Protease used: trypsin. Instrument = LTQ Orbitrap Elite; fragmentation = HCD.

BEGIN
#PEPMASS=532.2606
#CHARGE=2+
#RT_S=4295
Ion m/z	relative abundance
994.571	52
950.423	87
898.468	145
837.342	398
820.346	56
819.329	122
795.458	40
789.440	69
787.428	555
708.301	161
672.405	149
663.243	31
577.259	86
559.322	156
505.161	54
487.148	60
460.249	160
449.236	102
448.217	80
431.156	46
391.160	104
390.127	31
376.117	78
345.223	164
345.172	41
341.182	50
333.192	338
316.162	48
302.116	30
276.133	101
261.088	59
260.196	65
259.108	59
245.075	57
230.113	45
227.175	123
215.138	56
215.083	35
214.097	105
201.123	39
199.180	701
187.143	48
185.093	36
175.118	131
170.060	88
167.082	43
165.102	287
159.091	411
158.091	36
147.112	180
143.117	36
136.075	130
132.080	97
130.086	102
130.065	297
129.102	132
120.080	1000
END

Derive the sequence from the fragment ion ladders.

The precursor at m/z 532.2606, charge 2+, has a neutral mass of 1062.507 Da.

y series, read from the C-terminus, starting from water plus a proton (19.018):
y1 147.112: +128.094 = K
y2 333.192: +186.080 = W
y3 448.217: +115.025 = D
y4 577.259: +129.042 = E
y5 708.301: +131.042 = M
y6 837.342: +129.041 = E
y7 950.423: +113.081 = L/I
Step from the last y ion to MH+: 113.09 = L/I

Sequence matched: LIEMEDWK (theoretical mass 1062.506 Da). The mass differences alone cannot distinguish L from I.

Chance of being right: 99%
Assignments: a2 at 199.180; imm W at 159.091; y6 at 837.342; y2 at 333.192; y1 at 147.112; y5 at 708.301; y1-H2O at 129.102; b2 at 227.175; y6-H2O at 819.329; y1-NH3 at 130.086; y7 at 950.423; y4 at 577.259; y3 at 448.217; int. MED at 376.117; int. EMED at 505.161; y2-NH3 at 316.162; int. EDW at 431.156